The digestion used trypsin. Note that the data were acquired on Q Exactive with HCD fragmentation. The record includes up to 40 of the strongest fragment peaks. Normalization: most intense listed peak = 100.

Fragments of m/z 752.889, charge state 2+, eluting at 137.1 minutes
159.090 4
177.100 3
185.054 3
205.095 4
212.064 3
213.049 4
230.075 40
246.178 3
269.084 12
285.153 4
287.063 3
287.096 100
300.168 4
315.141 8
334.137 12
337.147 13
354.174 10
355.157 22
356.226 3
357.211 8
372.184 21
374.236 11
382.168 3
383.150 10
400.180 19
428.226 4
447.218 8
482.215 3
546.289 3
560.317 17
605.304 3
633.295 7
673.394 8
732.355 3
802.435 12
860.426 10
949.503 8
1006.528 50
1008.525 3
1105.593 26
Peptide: DNGLVGFELWQVK (90%)
Elemental formula: C70H105N17O20
Backbone bonds with an ion: 10 of 12
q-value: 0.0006
Stretches of unproven order: D1-N2, V12-K13
Peak labels: 287.096 (b3), 1006.528 (y8), 230.075 (b2), 1105.593 (y9), 372.184 (a4), 400.180 (b4), 560.317 (y4), 269.084 (b3-18), 334.137 (int(GFE)), 802.435 (y6), 374.236 (y3), 383.150 (b4-17), 949.503 (y7), 673.394 (y5), 357.211 (y3-17), 447.218 (int(GFEL)), 315.141 (int(WQ)), 285.153 (int(NGL)), 159.090 (Imm-W), 205.095 (int(GF)), 213.049 (b2-17), 428.226 (int(LWQ)), 300.168 (int(LW)), 356.226 (y3-18), 246.178 (y2), 382.168 (b4-18), 177.100 (int(GF-28)), 212.064 (b2-18), 482.215 (b5-17)